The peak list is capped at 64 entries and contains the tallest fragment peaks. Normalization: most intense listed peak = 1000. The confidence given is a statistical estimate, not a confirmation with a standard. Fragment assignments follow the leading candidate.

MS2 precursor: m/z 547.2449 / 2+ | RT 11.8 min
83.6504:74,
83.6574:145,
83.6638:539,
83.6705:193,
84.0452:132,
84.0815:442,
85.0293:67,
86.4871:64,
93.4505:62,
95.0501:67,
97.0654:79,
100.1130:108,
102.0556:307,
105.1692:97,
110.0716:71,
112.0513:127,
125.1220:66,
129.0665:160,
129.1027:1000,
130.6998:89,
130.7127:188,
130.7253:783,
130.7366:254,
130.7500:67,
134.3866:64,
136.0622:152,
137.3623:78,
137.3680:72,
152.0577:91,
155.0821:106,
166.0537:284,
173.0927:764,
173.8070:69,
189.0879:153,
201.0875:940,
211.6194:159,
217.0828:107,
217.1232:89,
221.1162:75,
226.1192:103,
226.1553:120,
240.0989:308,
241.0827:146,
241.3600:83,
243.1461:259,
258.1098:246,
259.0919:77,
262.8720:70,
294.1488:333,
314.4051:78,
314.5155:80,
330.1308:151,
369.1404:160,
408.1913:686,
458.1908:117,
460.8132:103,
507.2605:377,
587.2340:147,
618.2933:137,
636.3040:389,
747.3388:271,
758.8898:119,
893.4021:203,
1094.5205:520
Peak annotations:
imm(E-H2O) 84.05
imm(K-NH3) 84.08
imm(E) 102.06
y1 166.05
a2 173.09
b2 201.09
y2 294.15
b3 330.13
y3 408.19
b4 458.19
y4 507.26
b5 587.23
y5-H2O 618.29
y5 636.30
y6-NH3 747.34
y7 893.40
Leading candidate: AEEQEVNKM[Oxidation]
Confidence in the match: almost certain, 99%
Competing matches: nothing close
Mods: oxidation on M9
Molecular formula: C43H72N12O19S
Calculated monoisotopic mass: 1092.4757 Da
Intensity explained: 42%
Bond coverage: 7 of 8
Residues the ladder does not order: A1-E2

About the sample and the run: In terms of species, the sample is from Homo sapiens. Experimental condition: material: xenograft tumor from NSG mouse; clinical group: acute myeloid leukemia; extract: MHC class I peptides. Prep note: protease digestion skipped. Instrument: Q Exactive HF.